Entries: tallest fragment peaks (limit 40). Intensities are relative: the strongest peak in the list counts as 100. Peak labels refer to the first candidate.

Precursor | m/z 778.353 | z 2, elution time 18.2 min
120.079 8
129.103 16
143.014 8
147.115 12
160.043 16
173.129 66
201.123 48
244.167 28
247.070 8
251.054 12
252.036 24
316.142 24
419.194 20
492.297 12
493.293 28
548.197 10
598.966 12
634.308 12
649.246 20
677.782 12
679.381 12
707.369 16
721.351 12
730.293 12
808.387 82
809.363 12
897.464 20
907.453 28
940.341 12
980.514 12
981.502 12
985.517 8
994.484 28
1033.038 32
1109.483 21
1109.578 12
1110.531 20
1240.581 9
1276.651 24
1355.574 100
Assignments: {"147.115": "y1", "244.167": "y2", "634.308": "y5", "721.351": "y6", "808.387": "y7", "907.453": "y8", "994.484": "y9", "1355.574": "y12", "201.123": "b2", "649.246": "b6", "129.103": "y1-H2O", "730.293": "b7-H2O", "173.129": "a2", "120.079": "F immonium"}
Sequence: TVDMDSVSSDQFPK
Confidence: near certain, 99%
Lower-ranked matches: none
Calculated monoisotopic mass: 1554.6872 Da
Cleavages seen: 8 of 13
Stretches of unproven order: T1-V2, D3-D5, D10-F12

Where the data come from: Enzymatic digestion was performed using trypsin. Tandem mass spectra were obtained on TripleTOF 6600+.